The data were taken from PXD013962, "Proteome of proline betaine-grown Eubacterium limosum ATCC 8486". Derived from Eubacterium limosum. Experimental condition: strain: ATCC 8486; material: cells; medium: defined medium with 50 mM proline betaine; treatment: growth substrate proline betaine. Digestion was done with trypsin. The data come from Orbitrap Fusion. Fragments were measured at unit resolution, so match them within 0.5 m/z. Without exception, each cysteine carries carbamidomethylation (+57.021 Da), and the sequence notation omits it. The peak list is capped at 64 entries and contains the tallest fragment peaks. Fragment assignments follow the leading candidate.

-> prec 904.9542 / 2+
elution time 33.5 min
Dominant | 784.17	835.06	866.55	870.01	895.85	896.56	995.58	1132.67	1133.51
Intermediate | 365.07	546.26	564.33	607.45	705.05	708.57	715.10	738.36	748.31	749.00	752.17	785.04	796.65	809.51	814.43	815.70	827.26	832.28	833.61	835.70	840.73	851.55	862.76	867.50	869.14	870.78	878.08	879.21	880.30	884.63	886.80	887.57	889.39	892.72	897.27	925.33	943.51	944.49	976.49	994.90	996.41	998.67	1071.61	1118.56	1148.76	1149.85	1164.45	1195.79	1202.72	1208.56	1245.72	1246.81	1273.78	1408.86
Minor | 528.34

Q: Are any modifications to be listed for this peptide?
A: Modifications to report: none.

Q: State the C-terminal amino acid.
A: Arginine, symbol R.

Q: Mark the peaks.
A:
607.45 y5
738.36 y6 +M
809.51 y7 +A
866.55 y8 +G
995.58 y9 +E
1132.67 y10 +H
1245.72 y11 +I
1408.86 y12 +Y
705.05 y12++
784.17 y14++ +AS
840.73 y15++ +I
564.33 b5
814.43 b7 +IH
943.51 b8 +E
1071.61 b10 +GA
1202.72 b11 +M
1273.78 b12 +A
546.26 b5-H2O
895.85 parent-H2O++
867.50 y8 iso1
944.49 b8 iso1
996.41 y9 iso1
1133.51 y10 iso1
1246.81 y11 iso1

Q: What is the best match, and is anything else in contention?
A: EIASYIHEGAMAFLTR
Reliability: 99%
Could also be: nothing close

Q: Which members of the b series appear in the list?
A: b5, b7, b8, b10, b11 and b12.

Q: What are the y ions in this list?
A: y5, y6, y7, y8, y9, y10, y11, y12, y14 and y15.

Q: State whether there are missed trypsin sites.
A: None present.